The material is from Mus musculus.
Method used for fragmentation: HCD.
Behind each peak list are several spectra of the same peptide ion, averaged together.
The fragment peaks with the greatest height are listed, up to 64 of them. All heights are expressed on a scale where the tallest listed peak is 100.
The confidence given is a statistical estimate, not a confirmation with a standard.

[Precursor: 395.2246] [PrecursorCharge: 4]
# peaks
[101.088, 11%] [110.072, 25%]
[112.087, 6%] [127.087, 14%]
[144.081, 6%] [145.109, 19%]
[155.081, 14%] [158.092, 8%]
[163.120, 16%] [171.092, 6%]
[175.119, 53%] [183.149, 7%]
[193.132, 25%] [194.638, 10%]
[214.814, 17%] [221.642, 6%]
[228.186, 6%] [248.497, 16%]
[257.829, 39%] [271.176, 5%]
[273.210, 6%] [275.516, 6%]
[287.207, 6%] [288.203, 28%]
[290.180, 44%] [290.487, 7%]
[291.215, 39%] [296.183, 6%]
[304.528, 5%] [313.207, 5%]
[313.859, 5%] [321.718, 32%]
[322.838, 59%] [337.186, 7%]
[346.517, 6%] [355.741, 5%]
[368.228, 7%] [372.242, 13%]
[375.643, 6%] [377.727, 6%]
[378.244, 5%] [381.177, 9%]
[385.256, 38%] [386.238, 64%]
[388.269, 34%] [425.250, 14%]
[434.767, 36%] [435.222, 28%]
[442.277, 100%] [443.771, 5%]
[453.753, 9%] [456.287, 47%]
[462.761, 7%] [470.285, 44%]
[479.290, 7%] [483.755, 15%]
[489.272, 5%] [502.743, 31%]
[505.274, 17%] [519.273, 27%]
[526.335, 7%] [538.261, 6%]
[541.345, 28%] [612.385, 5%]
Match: [iTRAQ4plex]-RK[iTRAQ4plex]S[Phospho]EPAVGPLR
Confidence: almost certain, 99%
Calculated mass: 1576.8694 Da; Intensity explained: 56%; Protein: Sorbin and SH3 domain-containing protein 2 (Sorbs2, Q3UTJ2); Protein positions: 337-347; Taxon: Mus musculus; Stretches of unproven order: R1-K2, S3-E4
Fragment assignments: 112.087 = immonium R-NH3 | 127.087 = internal-GP-CO | 145.109 = intact tag | 155.081 = internal-GP | 158.092 = y1-NH3 | 175.119 = y1 | 193.132 = y3++ | 221.642 = y4++ | 271.176 = y5++ | 287.207 = b2++ | 288.203 = y2 | 290.487 = b4+++ | 321.718 = b3-H3PO4++ | 322.838 = b5+++ | 346.517 = b6+++ | 368.228 = y3-NH3 | 385.256 = y3 | 386.238 = b4-H3PO4++ | 425.250 = y4-NH3 | 434.767 = b5-H3PO4++ | 442.277 = y4 | 470.285 = b6-H3PO4++ | 483.755 = b5++ | 519.273 = b6++ | 541.345 = y5 | 612.385 = y6